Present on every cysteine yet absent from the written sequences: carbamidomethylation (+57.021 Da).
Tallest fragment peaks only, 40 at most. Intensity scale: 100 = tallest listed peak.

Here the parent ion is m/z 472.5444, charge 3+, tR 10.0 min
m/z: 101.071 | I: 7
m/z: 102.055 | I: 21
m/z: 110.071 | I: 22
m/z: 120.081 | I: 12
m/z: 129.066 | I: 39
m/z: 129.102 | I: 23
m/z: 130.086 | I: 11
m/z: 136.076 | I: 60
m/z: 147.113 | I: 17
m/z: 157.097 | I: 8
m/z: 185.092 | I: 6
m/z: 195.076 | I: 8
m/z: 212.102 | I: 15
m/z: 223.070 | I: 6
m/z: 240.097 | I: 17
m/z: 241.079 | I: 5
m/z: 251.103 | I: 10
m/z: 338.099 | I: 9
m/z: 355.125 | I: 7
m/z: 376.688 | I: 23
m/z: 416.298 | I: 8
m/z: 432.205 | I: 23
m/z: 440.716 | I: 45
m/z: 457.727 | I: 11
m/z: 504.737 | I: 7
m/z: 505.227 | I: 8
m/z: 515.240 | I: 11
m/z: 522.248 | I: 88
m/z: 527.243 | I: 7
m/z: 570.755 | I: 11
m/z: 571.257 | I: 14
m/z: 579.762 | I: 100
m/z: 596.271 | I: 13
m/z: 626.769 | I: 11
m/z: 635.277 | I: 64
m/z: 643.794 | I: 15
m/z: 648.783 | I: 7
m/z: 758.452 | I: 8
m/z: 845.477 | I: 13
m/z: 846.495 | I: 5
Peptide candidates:
* EQDYQRYREE (confidence 99%)
Elemental formula: C59H86N18O23
Error: +0.0 ppm
Matched intensity: 65%
Bonds covered: 6 of 9
Species: Homo sapiens
Precursor neutral mass: 1414.611 Da
Annotated peaks: immonium Q 101.071; a_1 102.055; immonium Y 136.076; b_2-H2O 240.097; b_2-NH3 241.079; b_3-H2O 355.125; y_5++ 376.688; y_6-NH3++ 432.205; y_6++ 440.716; y_7++ 522.248; y_8-H2O++ 570.755; y_8-NH3++ 571.257; y_8++ 579.762; y_4 596.271; y_9-NH3++ 635.277; y_9++ 643.794

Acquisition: In terms of species, the sample is from Homo sapiens. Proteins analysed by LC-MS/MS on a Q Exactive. Experimental condition: method: Q Exactive, LC-MS/MS. Tandem mass spectra were obtained by HCD.